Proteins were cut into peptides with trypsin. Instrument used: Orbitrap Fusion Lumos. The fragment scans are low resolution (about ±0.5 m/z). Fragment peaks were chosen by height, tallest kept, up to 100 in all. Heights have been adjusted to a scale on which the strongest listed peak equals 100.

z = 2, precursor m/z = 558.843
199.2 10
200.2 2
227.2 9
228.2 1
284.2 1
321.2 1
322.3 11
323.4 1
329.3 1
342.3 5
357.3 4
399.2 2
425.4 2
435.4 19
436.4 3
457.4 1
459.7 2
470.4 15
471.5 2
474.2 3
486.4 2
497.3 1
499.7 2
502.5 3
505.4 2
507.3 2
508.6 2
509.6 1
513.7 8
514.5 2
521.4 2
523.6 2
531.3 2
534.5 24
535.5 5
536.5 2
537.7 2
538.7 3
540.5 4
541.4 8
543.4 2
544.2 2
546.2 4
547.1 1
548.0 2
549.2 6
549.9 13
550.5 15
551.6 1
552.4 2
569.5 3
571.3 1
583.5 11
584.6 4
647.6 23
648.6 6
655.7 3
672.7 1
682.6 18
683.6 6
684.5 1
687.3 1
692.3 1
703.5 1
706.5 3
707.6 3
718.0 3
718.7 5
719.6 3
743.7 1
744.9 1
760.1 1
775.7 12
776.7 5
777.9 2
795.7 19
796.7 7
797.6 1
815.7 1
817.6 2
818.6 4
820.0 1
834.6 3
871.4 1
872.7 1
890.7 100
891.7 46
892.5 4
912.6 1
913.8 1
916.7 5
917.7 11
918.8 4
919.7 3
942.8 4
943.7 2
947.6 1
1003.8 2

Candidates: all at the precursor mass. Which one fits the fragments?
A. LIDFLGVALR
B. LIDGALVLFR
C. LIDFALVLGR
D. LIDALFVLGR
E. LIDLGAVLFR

LIDGALVLFR, choice B. Series b and y, matched ions: 7 for A, 17 for B, 7 for C, 7 for D and 13 for E.

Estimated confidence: high, 99%
Peak annotations: [(322.3, "y2"), (435.4, "y3"), (534.5, "y4"), (647.6, "y5"), (718.7, "y6"), (775.7, "y7"), (890.7, "y8"), (1003.8, "y9"), (502.5, "y9^2"), (227.2, "b2"), (342.3, "b3"), (470.4, "b5"), (583.5, "b6"), (682.6, "b7"), (795.7, "b8"), (942.8, "b9"), (199.2, "a2"), (549.9, "precursor-H2O^2"), (436.4, "y3 iso1"), (471.5, "b5 iso1"), (535.5, "y4 iso1"), (584.6, "b6 iso1"), (648.6, "y5 iso1"), (683.6, "b7 iso1"), (719.6, "y6 iso1"), (776.7, "y7 iso1"), (796.7, "b8 iso1"), (891.7, "y8 iso1"), (943.7, "b9 iso1")]